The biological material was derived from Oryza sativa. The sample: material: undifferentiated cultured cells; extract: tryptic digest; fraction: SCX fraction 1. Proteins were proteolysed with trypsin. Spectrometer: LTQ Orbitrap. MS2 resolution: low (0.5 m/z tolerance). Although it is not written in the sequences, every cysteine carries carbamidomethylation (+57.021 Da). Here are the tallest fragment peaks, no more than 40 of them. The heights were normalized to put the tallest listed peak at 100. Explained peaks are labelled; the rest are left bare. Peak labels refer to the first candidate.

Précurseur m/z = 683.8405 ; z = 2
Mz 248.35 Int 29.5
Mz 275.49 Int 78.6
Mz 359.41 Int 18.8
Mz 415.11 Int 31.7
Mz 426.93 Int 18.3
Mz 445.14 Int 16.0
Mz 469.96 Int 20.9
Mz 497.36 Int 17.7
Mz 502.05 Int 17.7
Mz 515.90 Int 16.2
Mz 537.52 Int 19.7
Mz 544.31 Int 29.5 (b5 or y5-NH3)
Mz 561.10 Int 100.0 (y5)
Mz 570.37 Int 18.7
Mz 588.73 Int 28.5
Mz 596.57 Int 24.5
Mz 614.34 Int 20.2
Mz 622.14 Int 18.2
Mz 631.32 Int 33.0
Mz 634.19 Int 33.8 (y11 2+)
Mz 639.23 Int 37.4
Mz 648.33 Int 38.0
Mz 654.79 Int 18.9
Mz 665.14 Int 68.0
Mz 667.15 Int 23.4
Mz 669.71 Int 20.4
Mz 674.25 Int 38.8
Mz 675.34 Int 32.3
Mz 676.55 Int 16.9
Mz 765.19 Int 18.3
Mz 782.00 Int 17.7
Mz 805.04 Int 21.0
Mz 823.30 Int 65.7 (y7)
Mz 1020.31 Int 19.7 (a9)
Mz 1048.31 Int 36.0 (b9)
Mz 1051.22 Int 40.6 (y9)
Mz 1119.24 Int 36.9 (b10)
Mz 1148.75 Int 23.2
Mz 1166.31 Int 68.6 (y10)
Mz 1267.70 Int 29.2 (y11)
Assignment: VTDDLFDEIATK - 0.99
Modified residues: none | Error: +0.1 ppm | Share of listed intensity explained: 36% | Backbone bonds with an ion: 7 of 11 | Observed mass: 1365.666 Da